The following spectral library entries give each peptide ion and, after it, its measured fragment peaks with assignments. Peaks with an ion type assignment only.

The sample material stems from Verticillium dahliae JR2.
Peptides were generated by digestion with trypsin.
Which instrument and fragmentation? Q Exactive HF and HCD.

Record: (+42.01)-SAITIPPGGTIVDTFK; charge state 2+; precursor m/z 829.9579
120.081	28	F immonium
147.113	13	y1
183.077	96	b2-H2O
197.129	106	int. IT-H2O
201.087	22	b2
215.140	28	int. IT
286.176	149	a3
314.172	152	b3
395.230	22	y3
397.208	983	b4-H2O
410.202	19	int. PPGGT
415.220	205	b4
510.294	93	b5-H2O
517.778	47	y10++
523.287	22	int. PPGGTI
566.306	148	y11++
609.324	31	y5
937.501	83	b10
1034.555	136	y10
1113.595	104	y11-H2O
1131.605	999	y11
1244.693	20	y12
Match confidence: 99%

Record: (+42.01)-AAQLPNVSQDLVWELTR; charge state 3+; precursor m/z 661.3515
159.091	43	W immonium
167.081	41	b2-H2O
175.119	103	y1
184.108	24	int. PN-CO
185.092	510	b2
200.103	679	int. AQ
212.103	472	int. PN
214.120	23	int. NV
215.139	20	int. LT
216.099	25	int. SQ
244.094	37	int. QD
259.138	34	y2-NH3
276.166	115	y2
286.156	22	int. VW
311.172	331	int. PNV
313.151	662	b3
313.187	33	int. AQL
316.127	40	int. WE
325.186	20	int. LPN
331.124	92	int. SQD
344.179	46	y5-NH3++
389.250	251	y3
398.201	93	int. PNVS
426.235	177	b4
500.280	28	y4-H2O
518.294	367	y4
526.260	45	int. PNVSQ
641.291	190	int. PNVSQD
687.349	23	y5-NH3
704.373	999	y5
778.904	32	y13++
803.442	582	y6
916.529	199	y7
1031.552	265	y8
1159.622	178	y9
1228.638	24	y10-H2O
1229.636	28	y10-H2O isotope
1246.644	363	y10
1345.707	135	y11
Match confidence: 99%

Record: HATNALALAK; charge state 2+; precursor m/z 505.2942
74.061	36	T immonium
84.081	324	K-NH3 immonium
86.097	601	L/I immonium
110.072	999	H immonium
129.103	505	y1-H2O
130.086	250	y1-NH3
147.113	477	y1
181.109	442	a2
185.129	32	int. AL
200.140	134	y2-H2O
201.125	46	y2-NH3
209.104	733	b2
216.099	55	int. TN
218.150	547	y2
287.135	85	int. ATN
304.661	135	b6++
331.235	189	y3
340.179	51	b7++
358.169	43	int. ATNA
402.270	113	y4
495.230	248	b5
496.288	139	precursor-H2O++
608.318	222	b6
651.359	47	a7
661.348	109	b7-H2O
679.352	507	b7
792.436	92	b8
801.483	225	y8
872.525	170	y9
Match confidence: 99%

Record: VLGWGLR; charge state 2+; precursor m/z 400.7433
72.082	762	V immonium
86.097	743	L/I immonium
143.118	66	int. LG-CO
158.092	54	y1-NH3
159.092	54	W immonium
171.113	48	int. LG
175.120	172	y1
185.165	899	a2
213.160	193	b2
216.114	23	int. GW-CO
244.108	17	int. GW
257.644	20	y4-NH3++
270.181	16	b3
271.178	51	y2-NH3
301.132	96	int. GWG
328.199	109	y3-NH3
345.225	138	y3
414.214	21	int. LGWG
531.305	105	y4
571.299	47	y5-NH3
588.327	999	y5
701.410	153	y6
Match confidence: 99%

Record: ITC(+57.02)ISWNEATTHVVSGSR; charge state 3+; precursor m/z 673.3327
159.091	213	W immonium
175.120	141	y1
187.144	525	a2
197.129	112	b2-H2O
215.139	293	b2
244.094	59	int. NE
246.127	999	int. C(+57.02)I-CO
262.086	320	int. TC(+57.02)
274.120	404	int. C(+57.02)I
286.175	51	int. VVS
297.119	48	int. NEA-H2O
301.130	58	int. WN
315.129	51	int. NEA
319.172	132	y3
343.142	105	int. C(+57.02)IS-H2O
357.159	531	b3-H2O
361.155	176	int. C(+57.02)IS
375.170	190	b3
388.161	60	int. SWN
406.206	377	y4
505.275	527	y5
507.772	55	y10++
517.202	109	int. SWNE
572.293	57	y11++
604.346	441	y6
629.313	367	y12++
713.841	48	y13-NH3++
722.353	208	y13++
741.402	430	y7
756.864	53	y14-H2O++
757.366	92	b13++
765.868	475	y14++
822.410	183	y15++
842.448	453	y8
902.426	104	y16++
943.496	636	y9
1014.533	649	y10
1143.577	397	y11
1257.614	514	y12
1530.733	198	y14
Match confidence: 99%